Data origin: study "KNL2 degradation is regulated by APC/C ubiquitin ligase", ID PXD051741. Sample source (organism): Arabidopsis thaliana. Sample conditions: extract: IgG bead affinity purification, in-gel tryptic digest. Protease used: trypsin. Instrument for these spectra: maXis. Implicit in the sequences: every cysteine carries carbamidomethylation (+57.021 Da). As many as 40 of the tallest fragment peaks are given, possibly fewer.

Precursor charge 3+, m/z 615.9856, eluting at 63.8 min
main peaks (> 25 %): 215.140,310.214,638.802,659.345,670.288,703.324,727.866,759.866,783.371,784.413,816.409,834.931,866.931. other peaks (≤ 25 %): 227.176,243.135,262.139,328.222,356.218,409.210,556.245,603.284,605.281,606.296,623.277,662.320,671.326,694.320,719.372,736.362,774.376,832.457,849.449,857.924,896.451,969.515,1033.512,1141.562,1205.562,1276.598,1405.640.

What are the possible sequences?
ITLLEAGDHILNM(ox)FDK
ID confidence: confident, 99%

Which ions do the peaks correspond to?
215.14 → b2
227.18 → int. LL
243.14 → int. LE
262.14 → y2
310.21 → b3-H2O
328.22 → b3
356.22 → int. LLE
409.21 → y3
556.25 → y4
603.28 → y10++
638.80 → y11++
670.29 → y5
671.33 → y12-CH4SO++
694.32 → y12-H2O++
703.32 → y12++
719.37 → b13++
727.87 → y13-CH4SO++
759.87 → y13++
783.37 → y6
784.41 → y14-CH4SO++
816.41 → y14++
832.46 → y7-CH4SO
834.93 → y15-CH4SO++
857.92 → y15-H2O++
866.93 → y15++
896.45 → y7
969.52 → y8-CH4SO
1033.51 → y8
1141.56 → y10-CH4SO
1205.56 → y10
1276.60 → y11
1405.64 → y12